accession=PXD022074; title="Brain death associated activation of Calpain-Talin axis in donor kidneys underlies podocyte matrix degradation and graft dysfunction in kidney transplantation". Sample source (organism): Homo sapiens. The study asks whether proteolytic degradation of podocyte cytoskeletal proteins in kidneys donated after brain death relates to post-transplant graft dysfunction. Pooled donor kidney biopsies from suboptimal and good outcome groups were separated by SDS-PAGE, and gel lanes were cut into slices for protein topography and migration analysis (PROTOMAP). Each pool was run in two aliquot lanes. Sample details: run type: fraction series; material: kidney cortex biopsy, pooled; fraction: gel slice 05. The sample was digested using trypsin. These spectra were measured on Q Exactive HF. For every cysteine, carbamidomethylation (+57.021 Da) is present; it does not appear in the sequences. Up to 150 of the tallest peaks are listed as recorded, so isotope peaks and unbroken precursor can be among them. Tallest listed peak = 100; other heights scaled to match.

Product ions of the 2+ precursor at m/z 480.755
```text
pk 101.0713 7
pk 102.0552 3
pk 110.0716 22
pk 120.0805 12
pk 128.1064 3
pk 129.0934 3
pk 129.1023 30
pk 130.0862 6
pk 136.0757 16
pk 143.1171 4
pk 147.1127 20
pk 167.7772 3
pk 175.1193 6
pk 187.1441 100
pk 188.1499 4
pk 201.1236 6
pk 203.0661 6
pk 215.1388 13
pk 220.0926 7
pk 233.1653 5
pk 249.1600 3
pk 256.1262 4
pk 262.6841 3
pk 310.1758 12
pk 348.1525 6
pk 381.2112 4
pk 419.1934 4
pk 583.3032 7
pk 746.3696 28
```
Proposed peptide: TIYTTAYK, probability 99%
PTMs: none | Elemental formula: C45H69N9O14 | Share of listed intensity explained: 69% | Bond coverage: 5 of 7 | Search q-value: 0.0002 | Source protein: Dedicator of cytokinesis protein 1 (DOCK1, Q14185) | Position in protein: 1462-1469 | Measured neutral mass: 959.495 Da | Order not fixed by the main ion series: T1-I2
Ion assignments:
a2: 187.1441
y1-H2O: 129.1023
y6: 746.3696
y1: 147.1127
Y immonium: 136.0757
b2: 215.1388
y2: 310.1758
y5: 583.3032
y1-NH3: 130.0862
y3: 381.2112
a2 M+1: 188.1499